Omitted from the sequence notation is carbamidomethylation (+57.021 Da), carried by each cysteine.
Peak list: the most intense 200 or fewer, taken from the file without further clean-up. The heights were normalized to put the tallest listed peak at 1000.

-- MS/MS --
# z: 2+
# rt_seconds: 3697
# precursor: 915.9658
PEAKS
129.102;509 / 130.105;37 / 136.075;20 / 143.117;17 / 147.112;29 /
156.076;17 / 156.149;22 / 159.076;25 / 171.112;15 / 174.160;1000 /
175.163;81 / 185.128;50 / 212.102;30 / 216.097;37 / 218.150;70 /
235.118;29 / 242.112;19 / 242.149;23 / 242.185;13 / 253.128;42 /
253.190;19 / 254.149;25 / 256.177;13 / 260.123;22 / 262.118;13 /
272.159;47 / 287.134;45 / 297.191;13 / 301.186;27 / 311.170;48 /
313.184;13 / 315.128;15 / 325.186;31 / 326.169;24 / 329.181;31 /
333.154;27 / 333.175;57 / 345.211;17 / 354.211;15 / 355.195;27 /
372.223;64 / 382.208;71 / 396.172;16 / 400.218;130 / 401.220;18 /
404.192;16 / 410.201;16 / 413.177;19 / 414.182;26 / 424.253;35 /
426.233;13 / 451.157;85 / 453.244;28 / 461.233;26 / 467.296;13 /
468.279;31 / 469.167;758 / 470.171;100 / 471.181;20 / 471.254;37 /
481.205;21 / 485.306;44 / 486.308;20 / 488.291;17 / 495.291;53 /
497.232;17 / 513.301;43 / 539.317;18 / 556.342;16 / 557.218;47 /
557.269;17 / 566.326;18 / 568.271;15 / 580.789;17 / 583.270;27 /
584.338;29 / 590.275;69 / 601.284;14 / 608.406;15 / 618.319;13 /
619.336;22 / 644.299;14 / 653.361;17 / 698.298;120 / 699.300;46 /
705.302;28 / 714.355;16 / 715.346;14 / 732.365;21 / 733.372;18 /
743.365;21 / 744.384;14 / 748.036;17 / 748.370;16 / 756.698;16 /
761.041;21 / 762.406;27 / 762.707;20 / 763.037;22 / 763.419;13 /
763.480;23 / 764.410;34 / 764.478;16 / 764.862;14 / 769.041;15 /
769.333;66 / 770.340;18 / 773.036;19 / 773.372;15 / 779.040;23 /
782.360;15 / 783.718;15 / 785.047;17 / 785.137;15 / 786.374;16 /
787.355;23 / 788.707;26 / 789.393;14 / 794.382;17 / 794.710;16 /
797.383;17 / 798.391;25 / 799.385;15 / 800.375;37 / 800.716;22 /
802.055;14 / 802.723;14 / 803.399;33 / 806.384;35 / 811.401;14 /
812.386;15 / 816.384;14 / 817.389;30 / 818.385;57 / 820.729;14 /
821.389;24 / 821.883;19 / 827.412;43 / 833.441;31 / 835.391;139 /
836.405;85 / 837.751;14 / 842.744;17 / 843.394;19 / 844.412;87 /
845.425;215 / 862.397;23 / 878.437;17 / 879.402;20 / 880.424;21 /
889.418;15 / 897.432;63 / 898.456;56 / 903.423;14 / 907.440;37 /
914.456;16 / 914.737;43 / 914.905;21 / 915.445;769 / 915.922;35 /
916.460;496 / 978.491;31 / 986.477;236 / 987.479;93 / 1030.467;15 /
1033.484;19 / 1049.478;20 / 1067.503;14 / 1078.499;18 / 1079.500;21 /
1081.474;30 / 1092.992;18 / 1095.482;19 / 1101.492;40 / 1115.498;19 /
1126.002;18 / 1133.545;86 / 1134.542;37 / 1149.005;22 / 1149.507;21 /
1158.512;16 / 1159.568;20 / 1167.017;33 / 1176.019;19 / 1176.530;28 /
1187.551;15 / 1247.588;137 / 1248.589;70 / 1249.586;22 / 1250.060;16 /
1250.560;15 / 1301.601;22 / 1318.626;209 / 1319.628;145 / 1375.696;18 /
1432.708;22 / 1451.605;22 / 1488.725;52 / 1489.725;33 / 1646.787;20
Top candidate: IASAGIANFAPLDEQN[Deamidated]AK
Match confidence: high
Runners-up: none found
Modifications: deamidation on N16
Molecular formula: C80H127N21O28
Calculated mass: 1829.9159 Da
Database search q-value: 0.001
Precursor neutral mass: 1829.917 Da
Order not shown by the fragments: I1-A2, A10-P11
Interpreted peaks:
- y1 +K, 147.11
- y2 +A, 218.15
- y3 +N[Deamidated], 333.18
- y4 +Q, 461.23
- y5 +E, 590.28
- y6 +D, 705.30
- y7 +L, 818.39
- y9 +AP, 986.48
- y10 +F, 1133.55
- y11 +N, 1247.59
- y12 +A, 1318.63
- y14 +GI, 1488.73
- y16 +SA, 1646.79
- b2 +IA, 185.13
- b3 +S, 272.16
- b5 +AG, 400.22
- b6 +I, 513.30
- b7 +A, 584.34
- y1-H2O, 129.10
- y7-H2O, 800.38
- y8-H2O, 897.43
- y12-NH3, 1301.60
- b3-H2O, 254.15
- b4-H2O, 325.19
- b5-H2O, 382.21
- b6-H2O, 495.29
- b7-H2O, 566.33
- a5, 372.22
- a6, 485.31
- a7, 556.34
- p-NH3++, 907.44
- internal SAG, 216.10
- internal AGI, 242.15
- internal ASAG, 287.13
- internal AGIA, 313.18
- internal QN[Deamidated]A, 315.13
- internal PLD, 326.17
- internal SAGI, 329.18
- internal ANF, 333.15
- internal ANFA, 404.19
- internal PLDEQ, 583.27
- internal PLDEQN[Deamidated], 698.30
- y1-H2O M+1, 130.11
- b5 M+1, 401.22
- a6 M+1, 486.31
- internal PLDEQN[Deamidated] M+1, 699.30
- y9 M+1, 987.48
- y10 M+1, 1134.54
- y11 M+1, 1248.59
- y11 M+2, 1249.59
- y12 M+1, 1319.63
- y14 M+1, 1489.73

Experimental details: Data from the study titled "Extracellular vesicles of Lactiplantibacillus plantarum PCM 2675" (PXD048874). EVs from cells on MRS agar by differential centrifugation; 20 µg protein in SDS Tris buffer, sonicated, TCA precipitated, Trypsin/Lys-C digested; nanoLC (UltiMate 3000) with Q Exactive HF, data-dependent MS/MS. Sample conditions: organism: Lactiplantibacillus plantarum; strain: PCM 2675; material: extracellular vesicles; medium: MRS agar. The digest was prepared with trypsin. MS instrument: Q Exactive HF.